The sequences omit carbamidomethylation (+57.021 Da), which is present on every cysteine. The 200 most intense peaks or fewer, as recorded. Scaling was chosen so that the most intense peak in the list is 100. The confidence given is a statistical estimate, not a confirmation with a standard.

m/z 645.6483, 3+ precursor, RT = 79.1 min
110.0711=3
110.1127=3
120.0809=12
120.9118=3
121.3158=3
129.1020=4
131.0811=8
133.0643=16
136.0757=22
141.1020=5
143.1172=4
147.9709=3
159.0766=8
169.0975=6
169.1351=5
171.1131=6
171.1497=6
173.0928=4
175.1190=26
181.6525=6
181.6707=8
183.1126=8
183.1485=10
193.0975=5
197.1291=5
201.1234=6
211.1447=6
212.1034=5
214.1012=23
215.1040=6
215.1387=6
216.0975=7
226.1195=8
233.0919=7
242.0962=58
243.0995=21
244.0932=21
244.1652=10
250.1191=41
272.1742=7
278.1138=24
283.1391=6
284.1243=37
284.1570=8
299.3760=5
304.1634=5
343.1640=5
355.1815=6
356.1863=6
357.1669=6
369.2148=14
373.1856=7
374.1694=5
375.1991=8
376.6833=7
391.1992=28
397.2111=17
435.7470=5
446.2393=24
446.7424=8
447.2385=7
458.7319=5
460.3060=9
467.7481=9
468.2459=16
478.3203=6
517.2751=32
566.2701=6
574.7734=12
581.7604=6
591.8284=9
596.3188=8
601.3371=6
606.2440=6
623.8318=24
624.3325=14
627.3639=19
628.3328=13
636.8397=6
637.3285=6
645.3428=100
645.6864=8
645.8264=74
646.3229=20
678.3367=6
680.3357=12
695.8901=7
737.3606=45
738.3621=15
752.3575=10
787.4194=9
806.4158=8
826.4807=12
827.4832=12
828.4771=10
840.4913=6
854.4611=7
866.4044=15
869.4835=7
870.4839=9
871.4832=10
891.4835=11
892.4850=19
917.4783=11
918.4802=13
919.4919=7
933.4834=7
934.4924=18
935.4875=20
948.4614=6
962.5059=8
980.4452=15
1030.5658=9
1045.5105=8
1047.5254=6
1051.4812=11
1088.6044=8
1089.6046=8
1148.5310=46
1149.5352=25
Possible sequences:
  NYLPADLPANEGYAAAER | 0.99
Formula: C85H127N23O29
Bonds covered: 13 of 17
Species: Mycobacterium tuberculosis
Order not fixed by the main ion series: N1-Y2, P4-L7
Annotation: 175.12 -> y1+ | 304.16 -> y2+ | 375.20 -> y3+ | 446.24 -> y4+ | 517.28 -> y5+ | 680.34 -> y6+ | 737.36 -> y7+ | 866.40 -> y8+ | 980.45 -> y9+ | 1051.48 -> y10+ | 1148.53 -> y11+ | 574.77 -> y11++ | 278.11 -> b2+ | 391.20 -> b3+ | 373.19 -> b3-H2O+ | 374.17 -> b3-NH3+ | 250.12 -> a2+ | 283.14 -> internal-PAN | 284.12 -> internal-PAD | 343.16 -> internal-AAAE | 397.21 -> internal-LPAD | 136.08 -> imm Y | 447.24 -> y4+ M+1 | 738.36 -> y7+ M+1 | 1149.54 -> y11+ M+1

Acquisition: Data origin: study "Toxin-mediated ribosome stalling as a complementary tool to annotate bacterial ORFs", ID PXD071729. Origin (species): Mycobacterium tuberculosis H37Rv. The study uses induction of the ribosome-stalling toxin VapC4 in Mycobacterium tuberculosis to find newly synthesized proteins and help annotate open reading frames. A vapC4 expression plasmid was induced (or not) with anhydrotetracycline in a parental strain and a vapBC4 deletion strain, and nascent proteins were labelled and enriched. The sample was digested using trypsin. The mass spectrometer was Orbitrap Eclipse.